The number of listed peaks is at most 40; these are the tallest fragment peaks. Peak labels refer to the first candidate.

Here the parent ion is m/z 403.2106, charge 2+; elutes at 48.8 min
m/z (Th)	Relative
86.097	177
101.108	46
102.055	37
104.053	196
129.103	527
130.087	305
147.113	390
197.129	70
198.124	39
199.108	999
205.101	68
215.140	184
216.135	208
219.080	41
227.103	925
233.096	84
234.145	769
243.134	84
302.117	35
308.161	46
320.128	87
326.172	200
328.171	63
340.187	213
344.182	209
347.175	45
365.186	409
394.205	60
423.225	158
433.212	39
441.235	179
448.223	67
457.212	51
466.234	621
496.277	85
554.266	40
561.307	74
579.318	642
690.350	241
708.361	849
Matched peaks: y1 +K = 147.113, y2 +S = 234.145, y3 +M = 365.186, y4 +T = 466.234, y5 +I = 579.318, y6 +E = 708.361, b2 +PE = 227.103, b3 +I = 340.187, b4 +T = 441.235, y1-H2O = 129.103, y1-NH3 = 130.087, y2-H2O = 216.135, y3-H2O = 347.175, y4-H2O = 448.223, y5-H2O = 561.307, y6-H2O = 690.350, b4-H2O = 423.225, b5-H2O = 554.266, a2 = 199.108, p-H2O²⁺ = 394.205, int(IT-H2O) = 197.129, int(TM-CO) = 205.101, int(IT) = 215.140, int(MS) = 219.080, int(TM) = 233.096, int(EI) = 243.134, int(TMS-H2O) = 302.117, int(TMS) = 320.128, int(EIT-H2O) = 326.172, int(EIT) = 344.182, int(ITMS) = 433.212, imm. L/I = 86.097, imm. K = 101.108, imm. E = 102.055, imm. M = 104.053
Suggested sequence: PEITMSK
ID confidence: secure
Other candidates: none
Mods: none
Precursor error: +1.9 ppm
Backbone bonds with an ion: 6 of 6
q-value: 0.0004
Termini: one end was not made by the enzyme

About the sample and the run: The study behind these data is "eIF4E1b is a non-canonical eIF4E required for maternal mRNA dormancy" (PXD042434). Organism of origin: Danio rerio. Protein digestion was performed with trypsin. The peptide ions were fragmented by HCD.